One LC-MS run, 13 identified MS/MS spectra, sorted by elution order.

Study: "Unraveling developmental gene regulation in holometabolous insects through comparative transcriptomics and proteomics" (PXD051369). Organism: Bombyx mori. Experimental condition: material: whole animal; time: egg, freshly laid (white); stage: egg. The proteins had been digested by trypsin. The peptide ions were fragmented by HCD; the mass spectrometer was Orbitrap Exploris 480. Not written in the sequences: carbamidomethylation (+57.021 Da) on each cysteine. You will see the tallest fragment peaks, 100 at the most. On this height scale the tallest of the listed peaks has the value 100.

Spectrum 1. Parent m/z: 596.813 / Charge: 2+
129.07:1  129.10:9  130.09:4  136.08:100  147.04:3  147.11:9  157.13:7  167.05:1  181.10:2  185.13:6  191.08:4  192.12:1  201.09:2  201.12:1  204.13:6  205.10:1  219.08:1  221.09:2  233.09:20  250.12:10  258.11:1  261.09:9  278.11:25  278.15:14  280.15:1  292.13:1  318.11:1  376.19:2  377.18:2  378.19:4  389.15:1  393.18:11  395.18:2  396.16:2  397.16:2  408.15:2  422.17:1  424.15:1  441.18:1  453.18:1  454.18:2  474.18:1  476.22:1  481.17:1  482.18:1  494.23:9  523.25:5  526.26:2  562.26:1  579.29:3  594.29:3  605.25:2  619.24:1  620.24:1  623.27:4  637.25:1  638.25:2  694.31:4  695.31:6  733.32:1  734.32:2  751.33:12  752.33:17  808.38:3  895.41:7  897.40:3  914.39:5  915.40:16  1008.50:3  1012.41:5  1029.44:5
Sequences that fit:
1) AIISGSSDSTVR (0.90)
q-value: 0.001
Measured neutral mass: 1191.611 Da
Residues the ladder does not order: A1-I2, S6-R12
What each peak is: a2 = 157.13, b2 = 185.13, y7^2 = 376.19, y8 = 808.38, y9 = 895.41, y10 = 1008.50

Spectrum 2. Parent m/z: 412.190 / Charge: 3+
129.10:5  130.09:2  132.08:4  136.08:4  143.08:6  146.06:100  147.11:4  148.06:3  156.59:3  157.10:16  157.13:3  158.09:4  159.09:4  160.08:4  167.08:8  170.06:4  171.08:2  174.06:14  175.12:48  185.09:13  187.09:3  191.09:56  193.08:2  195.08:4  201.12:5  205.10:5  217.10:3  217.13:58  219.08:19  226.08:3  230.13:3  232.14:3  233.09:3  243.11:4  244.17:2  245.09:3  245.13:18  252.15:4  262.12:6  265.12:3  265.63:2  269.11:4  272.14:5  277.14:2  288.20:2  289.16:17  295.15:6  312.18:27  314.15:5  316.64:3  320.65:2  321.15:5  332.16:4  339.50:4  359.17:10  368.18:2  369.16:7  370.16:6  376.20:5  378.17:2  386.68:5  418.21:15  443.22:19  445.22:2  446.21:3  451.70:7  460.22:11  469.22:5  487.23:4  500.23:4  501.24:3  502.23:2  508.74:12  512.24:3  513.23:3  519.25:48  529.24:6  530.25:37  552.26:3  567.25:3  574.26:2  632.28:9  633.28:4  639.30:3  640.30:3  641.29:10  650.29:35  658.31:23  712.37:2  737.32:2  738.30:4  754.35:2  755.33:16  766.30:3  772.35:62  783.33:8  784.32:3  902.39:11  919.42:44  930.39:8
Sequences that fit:
1) MSPFNQSMHR (0.90)
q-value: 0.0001
Measured neutral mass: 1233.548 Da
Residues the ladder does not order: none
What each peak is: y2^2 = 156.59, internal SP-CO = 157.10, y1-NH3 = 158.09, internal SP-H2O = 167.08, y1 = 175.12, internal SP = 185.09, a2 = 191.09, internal PF-CO = 217.13, b2 = 219.08, internal NQ = 243.11, internal PF = 245.13, internal FN = 262.12, y4^2 = 265.63, internal MH = 269.11, y2-NH3 = 295.15, y2 = 312.18, internal SPF-H2O = 314.15, y5-H2O^2 = 320.65, y5-NH3^2 = 321.15, internal SPF = 332.16, y8^3 = 339.50, internal PFN = 359.17, y6-NH3^2 = 378.17, y6^2 = 386.68, y3 = 443.22, internal SPFN = 446.21, y7-NH3^2 = 451.70, y7^2 = 460.22, internal PFNQ = 487.23, y8-NH3^2 = 500.23, y8^2 = 508.74, y4-H2O = 512.24, y4-NH3 = 513.23, y4 = 530.25, y9^2 = 552.26, internal PFNQS = 574.26, y5-H2O = 640.30, y5-NH3 = 641.29, y5 = 658.31, y6-H2O = 754.35, y6-NH3 = 755.33, y6 = 772.35, y7-NH3 = 902.39, y7 = 919.42

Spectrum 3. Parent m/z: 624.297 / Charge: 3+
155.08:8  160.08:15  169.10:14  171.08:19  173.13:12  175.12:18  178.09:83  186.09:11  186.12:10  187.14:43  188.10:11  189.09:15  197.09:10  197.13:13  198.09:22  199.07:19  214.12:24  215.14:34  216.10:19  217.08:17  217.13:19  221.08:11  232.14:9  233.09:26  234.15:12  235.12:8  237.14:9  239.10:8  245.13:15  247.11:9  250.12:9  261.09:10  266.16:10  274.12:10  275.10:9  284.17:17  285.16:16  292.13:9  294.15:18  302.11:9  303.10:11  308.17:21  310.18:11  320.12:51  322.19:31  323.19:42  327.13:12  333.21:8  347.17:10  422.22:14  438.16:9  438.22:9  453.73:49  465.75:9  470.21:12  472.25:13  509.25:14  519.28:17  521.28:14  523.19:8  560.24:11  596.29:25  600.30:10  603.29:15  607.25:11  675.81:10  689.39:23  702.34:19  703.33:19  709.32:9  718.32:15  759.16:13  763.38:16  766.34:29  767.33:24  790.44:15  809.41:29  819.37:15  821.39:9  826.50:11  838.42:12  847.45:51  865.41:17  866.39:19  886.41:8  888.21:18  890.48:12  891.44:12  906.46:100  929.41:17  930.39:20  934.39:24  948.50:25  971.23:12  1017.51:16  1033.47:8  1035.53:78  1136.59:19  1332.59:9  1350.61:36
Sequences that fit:
1) VNAVHPGYVDTDMTSHK (0.90)
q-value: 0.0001
Measured neutral mass: 1869.869 Da
Residues the ladder does not order: V4-H5, P6-Y8, T14-S15, H16-K17
What each peak is: a2 = 186.12, b2-NH3 = 197.09, b2 = 214.12, y2-H2O = 266.16, y2 = 284.17, b3 = 285.16, y4 = 472.25, b5 = 521.28, y5 = 603.29, y12^2 = 675.81, y6 = 718.32, y7 = 819.37, b8-NH3 = 821.39, b8 = 838.42, y16^2 = 886.41, y8 = 934.39, y9 = 1033.47, y12-H2O = 1332.59, y12 = 1350.61

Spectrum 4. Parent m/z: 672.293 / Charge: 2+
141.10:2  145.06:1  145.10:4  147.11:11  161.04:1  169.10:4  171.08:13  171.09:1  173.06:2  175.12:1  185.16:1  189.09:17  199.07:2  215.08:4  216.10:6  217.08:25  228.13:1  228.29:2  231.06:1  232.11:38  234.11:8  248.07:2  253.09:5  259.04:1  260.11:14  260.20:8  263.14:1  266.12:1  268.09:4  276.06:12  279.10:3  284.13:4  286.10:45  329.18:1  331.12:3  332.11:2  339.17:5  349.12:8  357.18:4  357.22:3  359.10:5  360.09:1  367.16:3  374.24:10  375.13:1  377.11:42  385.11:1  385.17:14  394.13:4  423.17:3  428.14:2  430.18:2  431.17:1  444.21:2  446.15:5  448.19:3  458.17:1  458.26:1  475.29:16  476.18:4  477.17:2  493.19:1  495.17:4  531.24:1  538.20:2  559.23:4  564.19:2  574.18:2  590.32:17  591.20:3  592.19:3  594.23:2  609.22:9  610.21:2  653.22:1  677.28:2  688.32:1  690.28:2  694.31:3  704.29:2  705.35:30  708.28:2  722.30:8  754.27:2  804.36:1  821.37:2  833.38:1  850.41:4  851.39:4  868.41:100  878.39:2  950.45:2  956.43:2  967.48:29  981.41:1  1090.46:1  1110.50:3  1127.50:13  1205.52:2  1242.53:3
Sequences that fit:
1) TDCVYDDTNIK (0.99)
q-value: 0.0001
Measured neutral mass: 1342.571 Da
Residues the ladder does not order: none
What each peak is: y1 = 147.11, a2 = 189.09, b2-H2O = 199.07, internal TN = 216.10, b2 = 217.08, internal NI = 228.13, internal DD = 231.06, internal CV-CO = 232.11, internal DC-CO = 248.07, internal CV = 260.11, y2 = 260.20, internal VY = 263.14, internal DC = 276.06, internal YD = 279.10, internal TNI = 329.18, internal DDT = 332.11, a3 = 349.12, y3-NH3 = 357.22, b3-H2O = 359.10, y3 = 374.24, internal DCV = 375.13, b3 = 377.11, internal YDD = 394.13, internal CVY = 423.17, internal DTNI = 444.21, internal DDTN = 446.15, a4 = 448.19, b4-H2O = 458.17, y4-NH3 = 458.26, y4 = 475.29, b4 = 476.18, internal VYDD = 493.19, internal YDDT = 495.17, internal DCVY = 538.20, y5 = 590.32, y6-NH3 = 688.32, y6 = 705.35, b6 = 754.27, y7 = 868.41, y8-NH3 = 950.45, y8 = 967.48, y9 = 1127.50, y10 = 1242.53

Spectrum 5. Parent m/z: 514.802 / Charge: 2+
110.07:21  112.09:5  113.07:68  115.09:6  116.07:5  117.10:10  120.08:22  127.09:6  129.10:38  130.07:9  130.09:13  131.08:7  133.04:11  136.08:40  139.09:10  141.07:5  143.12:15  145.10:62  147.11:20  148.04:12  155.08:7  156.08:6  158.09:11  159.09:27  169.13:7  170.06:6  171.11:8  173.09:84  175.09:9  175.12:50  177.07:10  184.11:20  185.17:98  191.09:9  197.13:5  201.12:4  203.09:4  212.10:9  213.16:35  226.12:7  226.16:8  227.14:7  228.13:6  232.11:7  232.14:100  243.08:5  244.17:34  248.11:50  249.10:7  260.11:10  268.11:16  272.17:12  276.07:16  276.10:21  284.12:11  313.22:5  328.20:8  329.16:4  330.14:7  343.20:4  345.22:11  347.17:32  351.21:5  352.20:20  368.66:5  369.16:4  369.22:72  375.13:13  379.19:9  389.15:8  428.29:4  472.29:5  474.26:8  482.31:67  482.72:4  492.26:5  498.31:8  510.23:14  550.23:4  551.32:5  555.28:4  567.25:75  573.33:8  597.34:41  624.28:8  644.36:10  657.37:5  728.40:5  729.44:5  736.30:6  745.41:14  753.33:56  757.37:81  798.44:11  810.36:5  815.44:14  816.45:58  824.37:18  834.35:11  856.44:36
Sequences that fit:
1) VIATAVETPK (0.99)
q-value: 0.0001
Measured neutral mass: 1027.589 Da
Residues the ladder does not order: V1-I2
What each peak is: y1-H2O = 129.10, y1-NH3 = 130.09, y1 = 147.11, a2 = 185.17, b2 = 213.16, y2-H2O = 226.16, y2-NH3 = 227.14, y2 = 244.17, y3 = 345.22, y4 = 474.26, y5 = 573.33, y6 = 644.36, y7 = 745.41, y8-H2O = 798.44, y8 = 816.45

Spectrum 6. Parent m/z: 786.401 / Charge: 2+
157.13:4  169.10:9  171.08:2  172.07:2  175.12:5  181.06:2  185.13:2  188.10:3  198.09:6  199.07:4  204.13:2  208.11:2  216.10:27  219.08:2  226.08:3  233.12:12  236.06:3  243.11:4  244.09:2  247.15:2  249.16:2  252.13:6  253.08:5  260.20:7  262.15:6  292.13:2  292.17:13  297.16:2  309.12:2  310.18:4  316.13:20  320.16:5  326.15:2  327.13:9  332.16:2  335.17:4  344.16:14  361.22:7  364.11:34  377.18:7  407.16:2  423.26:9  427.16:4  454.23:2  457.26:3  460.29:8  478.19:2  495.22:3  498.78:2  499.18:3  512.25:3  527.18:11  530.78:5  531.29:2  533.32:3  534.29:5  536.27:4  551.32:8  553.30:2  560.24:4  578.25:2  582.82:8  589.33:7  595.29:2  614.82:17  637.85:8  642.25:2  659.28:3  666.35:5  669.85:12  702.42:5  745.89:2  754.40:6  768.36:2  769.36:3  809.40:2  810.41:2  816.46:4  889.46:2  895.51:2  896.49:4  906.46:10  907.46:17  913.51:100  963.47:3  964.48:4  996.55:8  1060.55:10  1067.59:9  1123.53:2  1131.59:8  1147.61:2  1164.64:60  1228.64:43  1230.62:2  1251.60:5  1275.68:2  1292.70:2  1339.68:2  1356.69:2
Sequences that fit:
1) TNQPAM(+15.99)PNLEVVSR (0.90)
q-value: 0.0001
Measured neutral mass: 1570.787 Da
Residues the ladder does not order: T1-N2
What each peak is: internal PA = 169.10, y1 = 175.12, a2 = 188.10, b2-H2O = 198.09, b2-NH3 = 199.07, b2 = 216.10, internal AM(+15.99) = 219.08, internal NQ = 243.11, y2 = 262.15, internal QPA = 297.16, internal PAM(+15.99) = 316.13, b3-H2O = 326.15, b3-NH3 = 327.13, b3 = 344.16, y3 = 361.22, internal PNLE = 454.23, y8^2 = 457.26, y4 = 460.29, b5-NH3 = 495.22, y9-CH4SO^2 = 498.78, b5 = 512.25, y9^2 = 530.78, internal PNLEV = 553.30, y11-CH4SO^2 = 582.82, y5 = 589.33, y11^2 = 614.82, b6-NH3 = 642.25, b6 = 659.28, y12-H2O^2 = 669.85, y6 = 702.42, prec-CH4SO^2 = 754.40, y7 = 816.46, y8-H2O = 895.51, y8-NH3 = 896.49, y8 = 913.51, y9-CH4SO = 996.55, y9 = 1060.55, y10-CH4SO = 1067.59, y10 = 1131.59, y11-CH4SO = 1164.64, y11 = 1228.64, y12-CH4SO = 1292.70, y12-NH3 = 1339.68, y12 = 1356.69

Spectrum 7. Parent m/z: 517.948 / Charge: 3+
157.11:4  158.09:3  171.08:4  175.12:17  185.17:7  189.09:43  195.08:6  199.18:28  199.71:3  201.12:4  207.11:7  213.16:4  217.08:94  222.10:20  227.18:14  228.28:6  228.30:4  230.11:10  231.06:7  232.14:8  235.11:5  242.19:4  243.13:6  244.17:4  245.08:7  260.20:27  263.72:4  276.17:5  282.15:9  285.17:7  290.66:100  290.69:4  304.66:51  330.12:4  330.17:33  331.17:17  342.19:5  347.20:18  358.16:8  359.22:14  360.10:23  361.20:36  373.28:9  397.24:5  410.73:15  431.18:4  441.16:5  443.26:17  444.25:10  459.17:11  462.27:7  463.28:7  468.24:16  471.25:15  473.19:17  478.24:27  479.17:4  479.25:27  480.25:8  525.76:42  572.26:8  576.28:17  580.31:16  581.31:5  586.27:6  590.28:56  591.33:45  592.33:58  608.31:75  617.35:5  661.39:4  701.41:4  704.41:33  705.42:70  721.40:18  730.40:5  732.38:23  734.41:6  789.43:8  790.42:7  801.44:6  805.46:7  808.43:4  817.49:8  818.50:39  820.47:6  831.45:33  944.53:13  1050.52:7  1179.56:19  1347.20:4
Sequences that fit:
1) RQWHLVDDELLK (0.99)
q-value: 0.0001
Measured neutral mass: 1550.822 Da
Residues the ladder does not order: R1-Q2, L11-K12
What each peak is: y2-H2O = 242.19, y2 = 260.20, b2 = 285.17, b4^2 = 304.66, internal DEL = 358.16, internal DDE = 360.10, b5^2 = 361.20, y3 = 373.28, b6^2 = 410.73, a3 = 443.26, internal VDDE = 459.17, b7^2 = 468.24, b3 = 471.25, internal DDEL = 473.19, b8^2 = 525.76, a4 = 580.31, b9^2 = 590.28, b4 = 608.31, y5 = 617.35, b5 = 721.40, y6 = 732.38, b6 = 820.47, y7 = 831.45, y8 = 944.53, b8 = 1050.52, b9 = 1179.56
Another precursor seems to contribute: SEIIIMATR (2+), giving y1 = 175.12, b2 = 217.08, y2 = 276.17, y3 = 347.20, y4 = 478.24, y5 = 591.33, y6 = 704.41, y7 = 817.49

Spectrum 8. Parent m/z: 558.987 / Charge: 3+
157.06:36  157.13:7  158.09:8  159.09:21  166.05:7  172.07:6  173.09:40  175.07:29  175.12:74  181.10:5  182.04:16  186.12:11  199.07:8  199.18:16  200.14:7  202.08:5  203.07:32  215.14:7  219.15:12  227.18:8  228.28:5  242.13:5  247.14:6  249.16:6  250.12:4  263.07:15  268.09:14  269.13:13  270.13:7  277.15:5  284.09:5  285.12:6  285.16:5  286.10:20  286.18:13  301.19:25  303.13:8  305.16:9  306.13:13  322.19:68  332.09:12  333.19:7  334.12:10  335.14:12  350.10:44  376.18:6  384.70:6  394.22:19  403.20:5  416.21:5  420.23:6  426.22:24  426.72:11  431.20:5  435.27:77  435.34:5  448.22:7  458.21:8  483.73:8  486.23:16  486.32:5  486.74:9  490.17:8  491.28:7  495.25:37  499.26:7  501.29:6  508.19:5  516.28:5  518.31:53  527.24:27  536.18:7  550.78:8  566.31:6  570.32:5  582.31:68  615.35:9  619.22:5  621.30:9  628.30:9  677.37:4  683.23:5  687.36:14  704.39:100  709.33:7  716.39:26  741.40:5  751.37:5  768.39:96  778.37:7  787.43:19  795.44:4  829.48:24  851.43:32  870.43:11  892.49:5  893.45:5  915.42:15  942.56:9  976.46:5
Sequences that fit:
1) TALLGNYLLTEGKPGK (0.90)
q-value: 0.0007
Measured neutral mass: 1673.939 Da
Residues the ladder does not order: T1-A2, L4-N6, E11-K13, P14-K16
What each peak is: b2 = 173.09, y2-H2O = 186.12, b3 = 286.18, y3 = 301.19, b6 = 570.32, y6 = 615.35, y7 = 716.39, y8 = 829.48, y9 = 942.56
Another precursor seems to contribute: SDM(+15.99)WM(+15.99)IFR (2+), giving y1 = 175.12, b2 = 203.07, y2 = 322.19, b3 = 350.10, y3 = 435.27, b4 = 536.18, y4 = 582.31, y5 = 768.39, y6 = 915.42

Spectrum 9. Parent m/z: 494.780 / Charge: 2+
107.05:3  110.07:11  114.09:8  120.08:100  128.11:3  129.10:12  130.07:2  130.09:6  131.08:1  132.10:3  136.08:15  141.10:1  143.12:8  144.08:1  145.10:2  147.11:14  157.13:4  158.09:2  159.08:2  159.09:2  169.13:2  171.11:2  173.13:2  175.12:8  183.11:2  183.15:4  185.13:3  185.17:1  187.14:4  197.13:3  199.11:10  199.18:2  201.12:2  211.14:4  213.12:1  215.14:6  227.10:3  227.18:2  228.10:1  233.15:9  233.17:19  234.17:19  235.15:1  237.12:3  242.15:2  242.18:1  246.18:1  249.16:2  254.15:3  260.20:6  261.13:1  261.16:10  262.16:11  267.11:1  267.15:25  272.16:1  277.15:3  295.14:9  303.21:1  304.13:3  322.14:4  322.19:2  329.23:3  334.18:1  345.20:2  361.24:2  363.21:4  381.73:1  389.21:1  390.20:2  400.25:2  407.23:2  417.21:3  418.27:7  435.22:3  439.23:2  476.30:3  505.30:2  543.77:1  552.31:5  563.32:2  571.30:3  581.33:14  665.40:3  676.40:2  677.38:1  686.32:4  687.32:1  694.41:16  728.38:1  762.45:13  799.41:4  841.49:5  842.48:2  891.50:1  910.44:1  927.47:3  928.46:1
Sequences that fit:
1) FFIYGTLK (0.99)
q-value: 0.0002
Measured neutral mass: 987.545 Da
Residues the ladder does not order: none
What each peak is: immonium F = 120.08, y1-H2O = 129.10, y1-NH3 = 130.09, internal GT-CO = 131.08, immonium Y = 136.08, y1 = 147.11, internal GT = 159.08, internal TL-CO = 187.14, internal TL-H2O = 197.13, y4-NH3^2 = 201.12, internal TL = 215.14, internal FI-CO = 233.17, y2-H2O = 242.18, internal IY-CO = 249.16, internal GTL-H2O = 254.15, y2 = 260.20, internal FI = 261.16, a2 = 267.15, internal GTL = 272.16, internal IY = 277.15, b2 = 295.14, internal YGT-H2O = 304.13, internal YGT = 322.14, internal IYG = 334.18, y3 = 361.24, y4-H2O = 400.25, y4 = 418.27, y5-H2O = 563.32, b4 = 571.30, y5 = 581.33, y6-H2O = 676.40, y6-NH3 = 677.38, y6 = 694.41, y7 = 841.49

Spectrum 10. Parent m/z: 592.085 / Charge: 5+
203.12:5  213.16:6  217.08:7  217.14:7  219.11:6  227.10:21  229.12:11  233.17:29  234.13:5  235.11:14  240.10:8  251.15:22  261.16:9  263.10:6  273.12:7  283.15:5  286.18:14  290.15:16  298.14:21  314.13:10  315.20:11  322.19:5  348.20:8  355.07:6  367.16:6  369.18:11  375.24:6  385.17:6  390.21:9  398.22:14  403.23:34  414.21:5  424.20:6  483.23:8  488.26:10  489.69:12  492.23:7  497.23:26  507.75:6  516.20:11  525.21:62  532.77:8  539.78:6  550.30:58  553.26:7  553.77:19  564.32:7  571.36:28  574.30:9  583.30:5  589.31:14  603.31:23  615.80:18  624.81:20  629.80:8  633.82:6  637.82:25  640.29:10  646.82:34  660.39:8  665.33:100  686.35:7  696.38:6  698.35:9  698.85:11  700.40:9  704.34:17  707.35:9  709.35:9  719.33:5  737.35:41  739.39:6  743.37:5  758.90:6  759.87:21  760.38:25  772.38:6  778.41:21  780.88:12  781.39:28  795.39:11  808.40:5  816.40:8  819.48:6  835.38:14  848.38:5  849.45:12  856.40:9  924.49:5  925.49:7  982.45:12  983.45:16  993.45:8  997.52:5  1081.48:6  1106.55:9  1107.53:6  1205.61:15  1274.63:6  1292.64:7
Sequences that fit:
1) LHYIGHSQGATTFFALMSEQPSYNEK (0.99)
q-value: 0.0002
Measured neutral mass: 2955.389 Da
Residues the ladder does not order: L1-H2, I4-S7, Q8-G9, L16-M17, S18-Q20, N24-K26
What each peak is: b2 = 251.15, y6^2 = 369.18, b3 = 414.21, y7-H2O^2 = 424.20, b10^2 = 532.77, y4 = 553.26, b11-H2O^2 = 574.30, b11^2 = 583.30, b12-H2O^2 = 624.81, b12^2 = 633.82, y5 = 640.29, b13-H2O^2 = 698.35, b13-NH3^2 = 698.85, b13^2 = 707.35, y6-H2O = 719.33, y6 = 737.35, b14-NH3^2 = 772.38, b14^2 = 780.88, b7 = 808.40, b15^2 = 816.40, y7-NH3 = 848.38, b23^3 = 856.40, y17^2 = 982.45, y9 = 1081.48

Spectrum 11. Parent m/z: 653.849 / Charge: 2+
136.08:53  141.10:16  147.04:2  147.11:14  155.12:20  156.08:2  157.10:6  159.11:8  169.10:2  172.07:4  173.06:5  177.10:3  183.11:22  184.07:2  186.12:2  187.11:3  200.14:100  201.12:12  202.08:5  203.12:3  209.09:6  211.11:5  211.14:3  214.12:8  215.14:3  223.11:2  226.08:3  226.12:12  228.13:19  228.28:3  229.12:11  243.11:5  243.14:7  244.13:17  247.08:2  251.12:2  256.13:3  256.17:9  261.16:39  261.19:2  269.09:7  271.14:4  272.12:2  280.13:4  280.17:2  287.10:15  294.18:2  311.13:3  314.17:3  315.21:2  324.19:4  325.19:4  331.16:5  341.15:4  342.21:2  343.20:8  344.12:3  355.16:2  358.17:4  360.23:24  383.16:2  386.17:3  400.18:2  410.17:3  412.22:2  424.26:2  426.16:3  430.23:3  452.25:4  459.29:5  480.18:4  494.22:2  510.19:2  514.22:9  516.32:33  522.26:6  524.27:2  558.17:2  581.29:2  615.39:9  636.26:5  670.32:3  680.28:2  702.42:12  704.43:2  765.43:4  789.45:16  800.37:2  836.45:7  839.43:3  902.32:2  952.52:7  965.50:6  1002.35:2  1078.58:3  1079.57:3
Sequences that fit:
1) EVLEAIAESAFK (0.90)
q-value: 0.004
Measured neutral mass: 1305.683 Da
Residues the ladder does not order: E1-V2, I6-A7, S9-A10
What each peak is: y1 = 147.11, a2 = 201.12, b2-H2O = 211.11, b2 = 229.12, y2 = 294.18, b3-H2O = 324.19, b3 = 342.21, y4 = 452.25, b5-H2O = 524.27, y5 = 581.29, y7 = 765.43, y8 = 836.45, y9 = 965.50, y10 = 1078.58

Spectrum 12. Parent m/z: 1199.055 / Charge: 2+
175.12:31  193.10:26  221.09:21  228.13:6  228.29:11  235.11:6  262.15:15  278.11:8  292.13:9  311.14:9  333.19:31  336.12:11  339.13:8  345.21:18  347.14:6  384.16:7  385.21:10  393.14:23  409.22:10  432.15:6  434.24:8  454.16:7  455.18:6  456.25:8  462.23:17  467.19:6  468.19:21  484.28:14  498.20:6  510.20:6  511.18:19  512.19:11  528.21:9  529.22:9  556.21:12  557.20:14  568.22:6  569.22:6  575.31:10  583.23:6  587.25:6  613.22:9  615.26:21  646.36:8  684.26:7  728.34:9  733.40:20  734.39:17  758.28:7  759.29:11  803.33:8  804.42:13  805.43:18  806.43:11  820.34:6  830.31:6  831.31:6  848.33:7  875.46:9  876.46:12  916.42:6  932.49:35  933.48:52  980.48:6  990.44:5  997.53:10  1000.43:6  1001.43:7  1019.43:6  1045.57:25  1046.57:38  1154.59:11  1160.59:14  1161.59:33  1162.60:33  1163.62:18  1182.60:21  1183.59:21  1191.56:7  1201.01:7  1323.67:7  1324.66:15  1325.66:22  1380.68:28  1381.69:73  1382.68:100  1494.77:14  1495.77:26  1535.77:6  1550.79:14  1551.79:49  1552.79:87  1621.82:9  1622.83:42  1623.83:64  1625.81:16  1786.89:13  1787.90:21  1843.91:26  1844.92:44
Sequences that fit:
1) GYGDYGYAGLGYDIGAASALEASR (0.99)
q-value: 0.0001
Measured neutral mass: 2396.095 Da
Residues the ladder does not order: G1-Y2, G9-L10, A17-S18
What each peak is: y1 = 175.12, a2 = 193.10, b2 = 221.09, internal GLG = 228.13, y2 = 262.15, b3 = 278.11, internal GYA = 292.13, y3 = 333.19, internal YGD = 336.12, internal YGY = 384.16, internal ALEA = 385.21, b4 = 393.14, y4 = 462.23, a5 = 528.21, b5 = 556.21, y5 = 575.31, b6 = 613.22, y6 = 646.36, b7-H2O = 758.28, y8 = 804.42, y9 = 875.46, y10 = 932.49, y11 = 1045.57, y12 = 1160.59, y13 = 1323.67, y14 = 1380.68, y16 = 1550.79, y17 = 1621.82

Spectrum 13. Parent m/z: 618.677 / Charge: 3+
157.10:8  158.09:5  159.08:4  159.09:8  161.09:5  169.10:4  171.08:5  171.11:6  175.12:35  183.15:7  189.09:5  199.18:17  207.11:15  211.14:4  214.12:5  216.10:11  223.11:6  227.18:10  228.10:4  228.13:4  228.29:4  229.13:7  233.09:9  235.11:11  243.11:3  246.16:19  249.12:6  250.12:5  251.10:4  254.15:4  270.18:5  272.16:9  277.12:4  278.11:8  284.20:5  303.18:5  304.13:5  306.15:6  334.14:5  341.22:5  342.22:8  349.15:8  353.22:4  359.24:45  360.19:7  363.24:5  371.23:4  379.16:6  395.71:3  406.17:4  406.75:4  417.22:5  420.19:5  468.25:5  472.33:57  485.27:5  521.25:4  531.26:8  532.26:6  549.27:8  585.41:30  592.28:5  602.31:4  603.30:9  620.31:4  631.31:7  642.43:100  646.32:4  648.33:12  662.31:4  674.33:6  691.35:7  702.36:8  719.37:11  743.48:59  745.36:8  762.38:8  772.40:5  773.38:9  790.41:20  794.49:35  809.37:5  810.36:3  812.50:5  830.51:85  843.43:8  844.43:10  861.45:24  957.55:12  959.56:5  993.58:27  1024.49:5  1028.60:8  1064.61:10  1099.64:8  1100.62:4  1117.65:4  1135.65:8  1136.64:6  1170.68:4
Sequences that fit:
1) VGLTNYAAAYSTGLLLAR (0.99)
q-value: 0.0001
Measured neutral mass: 1853.009 Da
Residues the ladder does not order: V1-G2
What each peak is: b2 = 157.10, y1-NH3 = 158.09, internal TG = 159.08, internal ST-CO = 161.09, internal ST-H2O = 171.08, internal GL = 171.11, y1 = 175.12, internal ST = 189.09, internal LL-CO = 199.18, internal YA-CO = 207.11, internal AAA = 214.12, internal TN = 216.10, internal YS-CO = 223.11, internal LL = 227.18, y2-NH3 = 229.13, internal YS-H2O = 233.09, internal YA = 235.11, y2 = 246.16, internal NY-CO = 250.12, internal YS = 251.10, internal GLT-H2O = 254.15, b3 = 270.18, internal GLT = 272.16, internal NY = 278.11, internal GLL = 284.20, internal YAA = 306.15, y3-NH3 = 342.22, b4-H2O = 353.22, y3 = 359.24, y7-H2O^2 = 363.24, b4 = 371.23, internal TNY = 379.16, y8-H2O^2 = 406.75, internal NYAA = 420.19, b5-NH3 = 468.25, y4 = 472.33, b5 = 485.27, y5 = 585.41, b6-NH3 = 631.31, y6 = 642.43, b6 = 648.33, b7 = 719.37, y7 = 743.48, b8-H2O = 772.40, b8 = 790.41, y8-H2O = 812.50, y8 = 830.51, b9-H2O = 843.43, b9-NH3 = 844.43, b9 = 861.45, y9 = 993.58, y10 = 1064.61, y11-H2O = 1117.65, y11 = 1135.65